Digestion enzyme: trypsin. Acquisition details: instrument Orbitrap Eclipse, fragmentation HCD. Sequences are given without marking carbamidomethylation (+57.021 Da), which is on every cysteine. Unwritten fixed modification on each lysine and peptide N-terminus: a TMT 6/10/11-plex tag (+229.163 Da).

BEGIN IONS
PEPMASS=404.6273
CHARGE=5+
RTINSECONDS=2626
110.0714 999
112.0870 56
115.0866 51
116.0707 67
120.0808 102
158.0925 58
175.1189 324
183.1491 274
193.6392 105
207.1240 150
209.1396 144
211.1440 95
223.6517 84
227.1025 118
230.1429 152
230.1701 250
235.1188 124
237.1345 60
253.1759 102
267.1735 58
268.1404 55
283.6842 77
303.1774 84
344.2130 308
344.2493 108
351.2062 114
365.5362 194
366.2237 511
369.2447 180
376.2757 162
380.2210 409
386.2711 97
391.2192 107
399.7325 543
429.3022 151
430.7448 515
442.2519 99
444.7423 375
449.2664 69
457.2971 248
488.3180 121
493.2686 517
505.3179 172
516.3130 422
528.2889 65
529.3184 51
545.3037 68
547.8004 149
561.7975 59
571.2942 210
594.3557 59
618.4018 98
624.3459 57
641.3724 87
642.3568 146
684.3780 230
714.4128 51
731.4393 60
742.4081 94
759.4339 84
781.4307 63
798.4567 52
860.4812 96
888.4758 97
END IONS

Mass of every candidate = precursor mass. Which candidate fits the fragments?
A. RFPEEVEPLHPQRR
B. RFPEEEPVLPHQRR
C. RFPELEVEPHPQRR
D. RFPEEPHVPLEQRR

D, peptide RFPEEPHVPLEQRR. The b and y ions that match come to 9 for A, 9 for B, 7 for C and 15 for D.

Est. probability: 0.99
Fragment matches:
y1 175.1189
y3^2+ 230.1429
y5^2+ 351.2062
y6 798.4567
y6^2+ 399.7325
y7^2+ 449.2664
b1 386.2711
b1^2+ 193.6392
b2^2+ 267.1735
b4 759.4339
b4^2+ 380.2210
b5 888.4758
b5^2+ 444.7423
b6^2+ 493.2686
b7^2+ 561.7975
y1-NH3 158.0925
y3-NH3 442.2519
y4-NH3 571.2942
y5-NH3 684.3780
y6-NH3 781.4307
y6-NH3^2+ 391.2192
b2-NH3 516.3130
b4-NH3 742.4081
a4 731.4393
a5 860.4812
PL-CO internal 183.1491
PH-CO internal 207.1240
HV-CO internal 209.1396
PL internal 211.1440
PE internal 227.1025
PH internal 235.1188
HV internal 237.1345
PLEQR internal 624.3459
imm H 110.0714
imm R-NH3 112.0870
imm F 120.0808
cleaved tag 230.1701